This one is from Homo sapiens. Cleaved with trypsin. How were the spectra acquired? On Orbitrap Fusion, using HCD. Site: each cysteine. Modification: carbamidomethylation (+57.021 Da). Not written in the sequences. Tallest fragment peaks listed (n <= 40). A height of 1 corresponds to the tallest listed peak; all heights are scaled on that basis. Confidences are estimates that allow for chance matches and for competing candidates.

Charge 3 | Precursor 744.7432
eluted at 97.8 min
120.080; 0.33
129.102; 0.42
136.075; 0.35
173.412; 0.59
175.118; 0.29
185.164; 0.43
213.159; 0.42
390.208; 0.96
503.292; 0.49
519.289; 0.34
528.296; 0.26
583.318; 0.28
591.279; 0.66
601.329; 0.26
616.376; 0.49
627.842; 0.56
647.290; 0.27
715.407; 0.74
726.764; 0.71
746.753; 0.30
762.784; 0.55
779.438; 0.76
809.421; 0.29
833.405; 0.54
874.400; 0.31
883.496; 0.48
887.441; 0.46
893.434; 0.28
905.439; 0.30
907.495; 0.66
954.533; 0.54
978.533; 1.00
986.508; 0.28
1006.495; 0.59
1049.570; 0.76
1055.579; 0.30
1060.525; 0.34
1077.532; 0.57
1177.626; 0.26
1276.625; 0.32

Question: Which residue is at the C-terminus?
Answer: R, arginine.

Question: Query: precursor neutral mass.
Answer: 2231.208 Da = 3 × (m/z − 1.00728).

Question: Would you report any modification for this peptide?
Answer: Nope.

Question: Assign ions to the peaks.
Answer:
y1 +R	175.118
y3 +SQ	390.208
y4 +I	503.292
y5 +L	616.376
y6 +Y	779.438
y7 +Q	907.495
y8 +A	978.533
y9 +A	1049.570
y10 +Q	1177.626
b7	715.407
b9 +PA	883.496
b10 +A	954.533
b11 +T	1055.579
b11++	528.296
b13++ +QA	627.842
b2-NH3++	120.080
b11-H2O++	519.289
b12-H2O++	583.318
immonium Y	136.075

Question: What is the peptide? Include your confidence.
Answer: RVTITGSPAATQAAQYLISQR, 99%

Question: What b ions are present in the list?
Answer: b7, b9, b10, b11 and b13.